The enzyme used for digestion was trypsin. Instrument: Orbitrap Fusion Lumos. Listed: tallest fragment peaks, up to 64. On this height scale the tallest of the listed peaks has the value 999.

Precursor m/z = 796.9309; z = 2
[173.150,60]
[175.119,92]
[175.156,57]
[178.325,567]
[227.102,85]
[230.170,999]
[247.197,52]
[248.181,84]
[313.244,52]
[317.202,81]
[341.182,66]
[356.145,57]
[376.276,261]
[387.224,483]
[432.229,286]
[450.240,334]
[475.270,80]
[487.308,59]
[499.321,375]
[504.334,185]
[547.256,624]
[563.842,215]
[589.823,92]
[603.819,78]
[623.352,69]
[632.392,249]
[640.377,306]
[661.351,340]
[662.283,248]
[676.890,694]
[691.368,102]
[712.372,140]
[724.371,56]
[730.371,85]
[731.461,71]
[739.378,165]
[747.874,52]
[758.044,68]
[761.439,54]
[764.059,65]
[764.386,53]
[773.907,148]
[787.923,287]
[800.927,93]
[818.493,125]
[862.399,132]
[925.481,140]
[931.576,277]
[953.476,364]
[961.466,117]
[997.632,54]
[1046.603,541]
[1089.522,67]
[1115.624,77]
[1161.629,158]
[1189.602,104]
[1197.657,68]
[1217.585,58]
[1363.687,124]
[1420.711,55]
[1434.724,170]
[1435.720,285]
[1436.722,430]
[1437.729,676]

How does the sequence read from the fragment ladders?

The precursor's neutral mass is 1591.847 Da, given m/z 796.9309 and charge 2+.

The y series goes from the C-terminus, and its starting value is water plus a proton (19.018):
y1 376.276: +357.258 = K(+229.16)
y2 504.334: +128.058 = Q
y3 632.392: +128.058 = Q
y4 731.461: +99.069 = V
y5 818.493: +87.032 = S
y6 931.576: +113.083 = L/I
y7 1046.603: +115.027 = D
y8 1161.629: +115.026 = D
Remaining mass between the last y ion and MH+: 431.23 = a mass that would fit A + M, or D + S, after taking off the terminal +229.16

b-ion series, N-terminus onward, starting at 1.007 (a proton):
b1 317.202: +316.195 = S with the terminal +229.16
b2 432.229: +115.027 = D
b3 547.256: +115.027 = D
b4 662.283: +115.027 = D
b6 862.399: +200.116 = a mass that would fit L/I + S, or T + V
b7 961.466: +99.067 = V
b8 1089.522: +128.056 = Q
b9 1217.585: +128.063 = Q
Gap from the last b ion to MH+ - H2O: 357.26 = K(+229.16)

[+229.1629]-SDDDLSVQQK[+229.1629] matches; calculated mass 1591.846 Da. The ladders do not distinguish L from I.

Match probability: 99%
Interpreted peaks:
230.170 intact tag
317.202 b1
376.276 y1
432.229 b2
487.308 y2-NH3
504.334 y2
547.256 b3
632.392 y3
662.283 b4
731.461 y4
787.923 parent-H2O++
818.493 y5
862.399 b6
931.576 y6
961.466 b7
1046.603 y7
1089.522 b8
1161.629 y8
1217.585 b9